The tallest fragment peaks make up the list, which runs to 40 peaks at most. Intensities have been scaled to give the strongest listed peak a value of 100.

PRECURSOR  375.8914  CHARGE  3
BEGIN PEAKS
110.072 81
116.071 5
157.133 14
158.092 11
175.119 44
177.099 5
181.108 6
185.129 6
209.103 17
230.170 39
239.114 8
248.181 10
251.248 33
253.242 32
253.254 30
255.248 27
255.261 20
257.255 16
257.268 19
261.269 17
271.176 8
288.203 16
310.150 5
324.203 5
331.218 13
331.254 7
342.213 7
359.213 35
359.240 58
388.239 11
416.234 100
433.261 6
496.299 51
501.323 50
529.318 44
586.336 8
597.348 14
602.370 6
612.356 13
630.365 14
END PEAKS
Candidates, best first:
1. [+229.1629]-EGITHALR (confidence 99%)
PTMs: a TMT 6/10/11-plex tag on the N-terminus | Elemental formula: C46[13C]4H85N14[15N]O14 | Monoisotopic mass: 1124.6505 Da | Error: +1.7 ppm | Cleavages seen: 7 of 7 | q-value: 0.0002 | Species: Pisum sativum | Residues the ladder does not order: none
Peaks accounted for:
BEGIN PEAKS
110.072 81 Imm-H
116.071 5 ?
157.133 14 AL-CO internal
158.092 11 y(1)-NH3
175.119 44 y(1)
177.099 5 ?
181.108 6 HA-CO internal
185.129 6 AL internal
209.103 17 HA internal
230.170 39 tag ion
239.114 8 TH internal
248.181 10 ?
251.248 33 ?
253.242 32 ?
253.254 30 ?
255.248 27 ?
255.261 20 ?
257.255 16 ?
257.268 19 ?
261.269 17 ?
271.176 8 y(2)-NH3
288.203 16 y(2)
310.150 5 THA internal
324.203 5 ?
331.218 13 a(1)
331.254 7 ?
342.213 7 y(3)-NH3
359.213 35 b(1)
359.240 58 y(3)
388.239 11 a(2)
416.234 100 b(2)
433.261 6 ?
496.299 51 y(4)
501.323 50 a(3)
529.318 44 b(3)
586.336 8 ?
597.348 14 y(5)
602.370 6 a(4)
612.356 13 b(4)-H2O
630.365 14 b(4)
END PEAKS

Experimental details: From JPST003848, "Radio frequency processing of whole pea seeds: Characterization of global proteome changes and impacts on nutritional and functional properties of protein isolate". Organism(s): Lathyrus oleraceus subsp. oleraceus. Experimental condition: material: seed protein isolate. The sample was digested using trypsin. Mass spectrometer used: Q Exactive.